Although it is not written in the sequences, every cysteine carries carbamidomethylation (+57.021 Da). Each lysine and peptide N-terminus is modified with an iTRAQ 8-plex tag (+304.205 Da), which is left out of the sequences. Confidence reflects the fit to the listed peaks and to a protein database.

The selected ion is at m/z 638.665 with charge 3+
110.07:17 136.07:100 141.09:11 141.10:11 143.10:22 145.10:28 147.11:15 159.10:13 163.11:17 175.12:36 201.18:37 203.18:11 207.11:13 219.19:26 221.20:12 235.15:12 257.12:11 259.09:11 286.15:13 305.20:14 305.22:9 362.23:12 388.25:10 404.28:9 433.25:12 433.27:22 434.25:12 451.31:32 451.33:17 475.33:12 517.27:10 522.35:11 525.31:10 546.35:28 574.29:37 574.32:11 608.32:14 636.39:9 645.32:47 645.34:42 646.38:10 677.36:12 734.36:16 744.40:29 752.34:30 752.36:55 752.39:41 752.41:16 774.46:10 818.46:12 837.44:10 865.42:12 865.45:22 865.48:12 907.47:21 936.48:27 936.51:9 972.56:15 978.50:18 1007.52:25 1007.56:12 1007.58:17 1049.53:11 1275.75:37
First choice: TSDSGLAAYVAGQVDR 99%
Mods: only the fixed ones; Formula: C74[13C]7H132N23[15N]O29; Bonds covered: 10 of 15; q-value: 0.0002; Residues whose order the peaks leave open: T1-D3, S4-G5, Q13-D15
Marked peaks: 136.07 [immonium Y], 175.12 [y1], 517.27 [y4], 574.29 [y5], 608.32 [b3], 645.32 [y13-NH3(2+)], 645.34 [y6], 734.36 [b5-H2O], 744.40 [y7], 752.36 [b5], 865.45 [b6], 907.47 [y8], 936.51 [b7], 978.50 [y9], 1007.52 [b8], 1049.53 [y10]

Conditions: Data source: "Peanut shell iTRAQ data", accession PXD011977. Species sampled: Arachis hypogaea. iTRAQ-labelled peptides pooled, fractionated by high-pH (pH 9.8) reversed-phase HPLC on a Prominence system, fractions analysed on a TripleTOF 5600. Conditions of this sample: run type: fraction series; material: shell; extract: high-pH reversed-phase peptide fraction; itraq channels: mixed treatment conditions. The proteins were cleaved with trypsin. The experiment used TripleTOF 5600 as its mass spectrometer.